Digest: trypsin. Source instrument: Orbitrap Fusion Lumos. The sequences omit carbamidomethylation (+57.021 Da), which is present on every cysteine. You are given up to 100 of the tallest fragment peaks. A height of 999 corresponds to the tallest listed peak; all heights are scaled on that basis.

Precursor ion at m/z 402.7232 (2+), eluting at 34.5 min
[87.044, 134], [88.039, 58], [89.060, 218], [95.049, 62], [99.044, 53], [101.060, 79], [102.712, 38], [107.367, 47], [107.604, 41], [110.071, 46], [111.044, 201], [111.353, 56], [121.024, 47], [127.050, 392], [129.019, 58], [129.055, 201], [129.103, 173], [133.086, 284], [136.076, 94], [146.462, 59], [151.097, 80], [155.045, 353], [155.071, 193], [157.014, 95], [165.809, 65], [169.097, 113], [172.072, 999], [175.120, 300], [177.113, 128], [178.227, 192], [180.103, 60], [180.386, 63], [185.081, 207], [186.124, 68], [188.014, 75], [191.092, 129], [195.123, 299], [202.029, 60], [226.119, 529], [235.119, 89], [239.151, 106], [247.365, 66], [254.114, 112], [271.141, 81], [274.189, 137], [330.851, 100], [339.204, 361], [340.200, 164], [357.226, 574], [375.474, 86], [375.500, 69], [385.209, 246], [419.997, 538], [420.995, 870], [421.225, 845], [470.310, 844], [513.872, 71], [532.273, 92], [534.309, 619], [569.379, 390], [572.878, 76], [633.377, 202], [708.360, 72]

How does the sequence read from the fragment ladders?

The 2+ precursor at m/z 402.7232 corresponds to a neutral mass of 803.432 Da.

The y series is read from the C-terminus and starts from water plus a proton (19.018):
y1 175.120: +156.102 = R
y2 274.189: +99.069 = V
y3 421.225: +147.036 = M(+15.99)
y4 534.309: +113.084 = L/I
y5 633.377: +99.068 = V
End of the y ladder to MH+: 171.06 = maybe G + N; order not shown

Series: b; read from: N-terminus; start: a proton (1.007):
b2 172.072: +171.065 = maybe G + N; order not shown
b3 271.141: +99.069 = V

The steps fix <gap 171.065>VLM[Oxidation]VR, where a mass stands for residues that they leave open. I and L are not distinguished.

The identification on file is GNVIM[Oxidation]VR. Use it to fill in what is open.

GN weighs 171.064, for the gap of 171.065.
Whole peptide: calculated 803.432 Da, measured 803.432.

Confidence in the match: 0.99
Marked peaks: 175.120 y1+; 274.189 y2+; 421.225 y3+; 534.309 y4+; 633.377 y5+; 172.072 b2+; 271.141 b3+; 357.226 y3-CH4SO+; 470.310 y4-CH4SO+; 569.379 y5-CH4SO+; 155.045 b2-NH3+; 254.114 b3-NH3+